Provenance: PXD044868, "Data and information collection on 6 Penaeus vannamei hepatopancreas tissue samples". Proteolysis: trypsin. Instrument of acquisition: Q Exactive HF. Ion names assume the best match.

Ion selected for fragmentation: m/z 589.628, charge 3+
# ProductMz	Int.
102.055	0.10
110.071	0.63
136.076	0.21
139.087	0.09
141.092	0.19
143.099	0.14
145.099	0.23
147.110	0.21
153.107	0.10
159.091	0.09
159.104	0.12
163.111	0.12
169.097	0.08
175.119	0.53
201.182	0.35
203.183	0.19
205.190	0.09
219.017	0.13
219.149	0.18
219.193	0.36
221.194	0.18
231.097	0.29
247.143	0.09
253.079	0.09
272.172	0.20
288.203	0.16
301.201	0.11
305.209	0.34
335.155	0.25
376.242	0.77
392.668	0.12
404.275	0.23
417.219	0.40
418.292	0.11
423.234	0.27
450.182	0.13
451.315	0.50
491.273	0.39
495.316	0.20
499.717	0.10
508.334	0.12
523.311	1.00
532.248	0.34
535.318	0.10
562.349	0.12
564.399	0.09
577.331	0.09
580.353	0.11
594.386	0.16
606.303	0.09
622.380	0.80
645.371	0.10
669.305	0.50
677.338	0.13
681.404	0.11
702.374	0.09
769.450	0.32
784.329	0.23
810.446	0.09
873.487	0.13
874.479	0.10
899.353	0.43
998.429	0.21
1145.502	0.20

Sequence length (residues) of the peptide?
The peptide is 12 residues long.

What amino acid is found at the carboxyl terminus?
R = arginine.

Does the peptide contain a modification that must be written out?
Yes, the peptide has an iTRAQ 8-plex tag on the N-terminus and deamidation on N7.

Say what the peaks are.
175.119: y1
417.219: y3
532.248: y4
669.305: y5
335.155: y5++
784.329: y6
392.668: y6++
899.353: y7
450.182: y7++
998.429: y8
499.717: y8++
1145.502: y9
376.242: b1
523.311: b2
622.380: b3
769.450: b4
495.316: a2
594.386: a3
219.149: internal FV-CO
247.143: internal FV
110.071: imm. H
305.209: whole tag

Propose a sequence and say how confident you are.
(+304.21)-AFVFVDN(+0.98)HDNQR [very high]

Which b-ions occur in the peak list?
b1, b2, b3 and b4.

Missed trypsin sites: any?
Missed cleavages: none.